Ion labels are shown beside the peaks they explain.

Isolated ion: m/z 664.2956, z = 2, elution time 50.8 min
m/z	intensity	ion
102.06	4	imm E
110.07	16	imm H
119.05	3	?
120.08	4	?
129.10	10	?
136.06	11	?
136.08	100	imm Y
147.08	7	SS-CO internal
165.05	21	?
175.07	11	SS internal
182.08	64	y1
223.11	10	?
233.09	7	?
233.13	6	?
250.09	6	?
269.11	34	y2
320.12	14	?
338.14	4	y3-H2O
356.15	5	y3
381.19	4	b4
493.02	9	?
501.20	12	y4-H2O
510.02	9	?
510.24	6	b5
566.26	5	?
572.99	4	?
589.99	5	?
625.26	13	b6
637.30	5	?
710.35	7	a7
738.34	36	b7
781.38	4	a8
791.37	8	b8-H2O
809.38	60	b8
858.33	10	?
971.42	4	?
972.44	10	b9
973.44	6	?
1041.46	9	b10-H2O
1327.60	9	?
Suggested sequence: ATAHEDLAYSSY (secure, 99%)
Molecular formula: C58H82N14O22 | Mass error: +2.9 ppm | Share of listed intensity explained: 72% | Backbone bonds with an ion: 8 of 11 | Organism: Homo sapiens | Precursor neutral mass: 1326.577 Da

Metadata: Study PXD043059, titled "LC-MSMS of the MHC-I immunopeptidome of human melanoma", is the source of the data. Species: Homo sapiens. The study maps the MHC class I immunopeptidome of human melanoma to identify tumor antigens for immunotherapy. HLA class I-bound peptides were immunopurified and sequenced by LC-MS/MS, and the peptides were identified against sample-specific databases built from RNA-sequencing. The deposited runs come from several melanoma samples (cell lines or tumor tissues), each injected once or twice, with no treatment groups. Protease: none. The mass spectrometer was orbitrap.